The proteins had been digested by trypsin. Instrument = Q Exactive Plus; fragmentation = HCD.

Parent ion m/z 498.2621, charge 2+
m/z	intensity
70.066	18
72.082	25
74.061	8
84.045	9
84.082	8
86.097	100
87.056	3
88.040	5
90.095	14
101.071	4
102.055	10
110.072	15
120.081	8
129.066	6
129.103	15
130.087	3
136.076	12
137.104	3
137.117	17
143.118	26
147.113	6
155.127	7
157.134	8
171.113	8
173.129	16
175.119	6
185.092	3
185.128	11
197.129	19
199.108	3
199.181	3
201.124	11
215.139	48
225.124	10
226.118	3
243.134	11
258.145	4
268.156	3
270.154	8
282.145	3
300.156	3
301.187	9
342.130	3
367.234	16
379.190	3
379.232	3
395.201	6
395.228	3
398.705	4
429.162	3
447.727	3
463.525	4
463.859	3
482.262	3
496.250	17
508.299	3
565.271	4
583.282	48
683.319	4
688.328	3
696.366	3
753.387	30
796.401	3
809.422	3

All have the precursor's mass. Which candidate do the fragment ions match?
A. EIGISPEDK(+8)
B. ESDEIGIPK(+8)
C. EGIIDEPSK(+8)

Final answer: A, EIGISPEDK(+8). b and y ions matched in the spectrum: 8 for A, 1 for B and 4 for C.

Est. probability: 0.99
Explained peaks:
70.066	imm. P
84.045	imm. E-18
86.097	imm. L/I
88.040	imm. D
102.055	a1
137.117	y1-18
143.118	internal-IG-28
155.127	y1
171.113	internal-IG
173.129	internal-IS-28
185.092	internal-SP
201.124	internal-IS
215.139	a2
225.124	b2-18
243.134	b2
258.145	internal-GIS
270.154	y2
282.145	b3-18
300.156	b3
342.130	internal-PED
395.228	b4-18
429.162	internal-SPED
482.262	b5-18
496.250	y4
565.271	y5-18
583.282	y5
696.366	y6
753.387	y7